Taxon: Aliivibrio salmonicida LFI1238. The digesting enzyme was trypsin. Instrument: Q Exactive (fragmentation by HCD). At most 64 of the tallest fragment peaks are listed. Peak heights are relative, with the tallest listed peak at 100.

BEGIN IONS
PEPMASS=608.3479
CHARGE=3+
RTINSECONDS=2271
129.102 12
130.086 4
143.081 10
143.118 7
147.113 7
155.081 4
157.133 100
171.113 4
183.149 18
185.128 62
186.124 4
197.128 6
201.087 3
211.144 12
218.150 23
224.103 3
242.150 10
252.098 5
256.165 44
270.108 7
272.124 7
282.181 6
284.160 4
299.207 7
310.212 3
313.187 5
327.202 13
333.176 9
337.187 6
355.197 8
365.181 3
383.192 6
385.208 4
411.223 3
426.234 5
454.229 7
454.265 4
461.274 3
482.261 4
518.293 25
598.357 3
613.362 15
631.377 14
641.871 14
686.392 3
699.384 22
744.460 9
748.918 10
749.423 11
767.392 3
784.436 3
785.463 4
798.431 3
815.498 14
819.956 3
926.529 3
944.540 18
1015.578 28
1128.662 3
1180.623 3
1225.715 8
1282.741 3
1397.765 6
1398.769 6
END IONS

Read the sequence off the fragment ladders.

The precursor, m/z 608.3479 with charge state 3+, has neutral mass 1822.022 Da.

From a start of water plus a proton (19.018), the y ions read from the C-terminal end:
y1 147.113: +128.095 = K
y2 218.150: +71.037 = A
y3 333.176: +115.026 = D
y4 461.274: +128.098 = K
y5 518.293: +57.019 = G
y6 631.377: +113.084 = L/I
y7 744.460: +113.083 = L/I
y8 815.498: +71.038 = A
y9 944.540: +129.042 = E
y10 1015.578: +71.038 = A
y11 1128.662: +113.084 = L/I
y12 1225.715: +97.053 = P
y13 1282.741: +57.026 = G
y14 1397.765: +115.024 = perhaps D
Last y ion to MH+: 425.26 = residues left unassigned

b series, reading in from the N-terminus, initial value a proton (1.007):
b2 185.128: +184.121 = tentatively A + L/I, order unknown
b3 256.165: +71.037 = A
b4 327.202: +71.037 = A

b 327.202 plus y 1397.765 differs from the neutral mass plus two protons by 99.07 = V

The steps fix {184.121}AAV{115.024}GPLAEALLGKDAK, where a mass stands for residues that they leave open. Leu and Ile weigh the same, so both are written L.

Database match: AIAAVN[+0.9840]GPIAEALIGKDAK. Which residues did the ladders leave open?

- AI: calculated 184.121, observed 184.121
- N[+0.9840]: calculated 115.027, observed 115.024
Its calculated mass is 1822.020 Da, and the precursor gives 1822.022.

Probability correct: 0.99
Marked peaks:
129.10  y1-H2O
130.09  y1-NH3
143.08  int(AA)
143.12  int(AV-CO)
147.11  y1
155.08  int(GP)
157.13  a2
171.11  int(AV)
183.15  int(PI-CO)
185.13  b2
186.12  int(GK)
201.09  int(AE)
211.14  int(PI)
218.15  y2
242.15  int(AAV)
256.17  b3
270.11  int(N[+0.9840]GP)
272.12  int(VN[+0.9840]G)
282.18  int(PIA)
299.21  a4
327.20  b4
333.18  y3
383.19  int(N[+0.9840]GPI)
385.21  int(IAEA)
411.22  int(PIAE)
461.27  y4
482.26  int(PIAEA)
518.29  y5
613.36  y12^2
631.38  y6
641.87  y13^2
699.38  y14^2
744.46  y7
748.92  y15^2
749.42  y15^2 iso1
784.44  y16^2
815.50  y8
819.96  y17^2
926.53  y9-H2O
944.54  y9
1015.58  y10
1128.66  y11
1225.72  y12
1282.74  y13
1397.77  y14
1398.77  y14 iso1